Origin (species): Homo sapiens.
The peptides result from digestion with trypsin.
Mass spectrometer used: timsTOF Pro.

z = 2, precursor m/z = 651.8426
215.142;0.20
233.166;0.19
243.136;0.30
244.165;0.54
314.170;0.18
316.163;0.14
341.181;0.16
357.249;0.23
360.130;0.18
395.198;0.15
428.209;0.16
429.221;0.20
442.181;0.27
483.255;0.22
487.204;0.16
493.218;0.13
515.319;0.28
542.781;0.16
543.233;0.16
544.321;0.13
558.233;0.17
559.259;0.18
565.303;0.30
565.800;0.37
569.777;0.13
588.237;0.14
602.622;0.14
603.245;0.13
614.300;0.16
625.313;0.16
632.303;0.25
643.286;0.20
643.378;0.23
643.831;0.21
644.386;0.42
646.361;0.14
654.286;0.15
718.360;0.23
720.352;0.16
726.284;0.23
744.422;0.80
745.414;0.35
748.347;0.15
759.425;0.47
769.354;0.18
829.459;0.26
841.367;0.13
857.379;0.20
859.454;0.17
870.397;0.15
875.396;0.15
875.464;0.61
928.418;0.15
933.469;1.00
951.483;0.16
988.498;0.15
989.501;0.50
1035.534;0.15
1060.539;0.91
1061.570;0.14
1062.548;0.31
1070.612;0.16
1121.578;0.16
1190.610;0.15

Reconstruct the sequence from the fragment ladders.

The precursor m/z of 651.8426 at charge 2+ translates to a neutral mass of 1301.671 Da.

In the y series, reading runs from the C-terminus and begins at water plus a proton (19.018):
y2 244.165: +225.147 = perhaps K + P (order unknown)
y3 357.249: +113.084 = L/I
y5 515.319: +158.070 = perhaps A + S, or G + T (order unknown)
y6 643.378: +128.059 = Q
y7 744.422: +101.044 = T
y8 875.464: +131.042 = M
y9 989.501: +114.037 = N
y10 1060.539: +71.038 = A
From the last y ion to the whole peptide (MH+): 242.14 = perhaps E + L/I, or K + N (order unknown)

b ladder from the N-terminus, baseline proton = 1.007:
b2 243.136: +242.129 = perhaps E + L/I, or K + N (order unknown)
b3 314.170: +71.034 = A
b4 428.209: +114.039 = N
b5 559.259: +131.050 = M
b ion 875.396: +316.137 = a gap, left open

Given the precursor mass, the b ion at 875.396 and the y ion at 515.319 break bonds that are 87.03 apart: S
Given the precursor mass, the b ion at 875.396 and the y ion at 357.249 break bonds that are 71.04 apart: A

These singly charged ions give only part of the sequence: [242.129 Da]ANMTQSAL[225.147 Da]. Any L could be I.

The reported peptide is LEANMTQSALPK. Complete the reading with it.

242.129 = LE (calculated 242.127)
225.147 = PK (calculated 225.148)
Its calculated mass is 1301.665 Da, and the precursor gives 1301.671.

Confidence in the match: 99%
What each peak is:
1060.539: y10+
744.422: y7+
875.464: y8+
244.165: y2+
989.501: y9+
243.136: b2+
515.319: y5+
357.249: y3+
643.378: y6+
643.286: b6-NH3+
215.142: a2+
857.379: b8-H2O+
559.259: b5+
314.170: b3+
428.209: b4+
928.418: b9-H2O+
875.396: b8+